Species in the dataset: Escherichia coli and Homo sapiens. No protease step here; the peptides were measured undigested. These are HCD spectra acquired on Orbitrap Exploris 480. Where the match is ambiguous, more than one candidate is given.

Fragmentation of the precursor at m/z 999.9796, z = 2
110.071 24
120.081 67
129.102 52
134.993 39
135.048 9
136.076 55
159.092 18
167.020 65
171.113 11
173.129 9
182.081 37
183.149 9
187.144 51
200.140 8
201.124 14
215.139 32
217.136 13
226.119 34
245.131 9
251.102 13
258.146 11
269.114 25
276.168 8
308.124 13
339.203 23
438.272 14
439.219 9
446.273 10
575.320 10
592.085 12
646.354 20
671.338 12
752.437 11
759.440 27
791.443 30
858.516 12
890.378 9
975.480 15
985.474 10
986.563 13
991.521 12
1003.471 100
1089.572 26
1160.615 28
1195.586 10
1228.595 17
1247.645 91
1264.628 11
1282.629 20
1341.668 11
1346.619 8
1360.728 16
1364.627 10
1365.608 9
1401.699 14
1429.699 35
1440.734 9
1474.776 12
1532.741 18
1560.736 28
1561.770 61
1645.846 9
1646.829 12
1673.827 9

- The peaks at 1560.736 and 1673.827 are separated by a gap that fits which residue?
  The gap amounts to 113.091; the matching residue is leucine or isoleucine (L/I) at residue mass 113.084.

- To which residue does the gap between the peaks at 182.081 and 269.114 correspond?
  Peak-to-peak difference 87.033; matches serine (S), residue mass 87.032.

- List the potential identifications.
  {"TLYSAVRPFGCSFMLGSY": "99%"}

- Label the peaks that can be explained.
  Imm-F at 120.081, Imm-Y at 136.076, y1 at 182.081, a2 at 187.144, b2 at 215.139, y2-H2O at 251.102, int. SAV at 258.146, y2 at 269.114, y3-H2O at 308.124, y4 at 439.219, b7 at 791.443, b11 at 1195.586, b12-H2O at 1264.628, b12 at 1282.629, y12 at 1364.627, a13 at 1401.699, b13 at 1429.699, a14 at 1532.741, b14 at 1560.736, b15 at 1673.827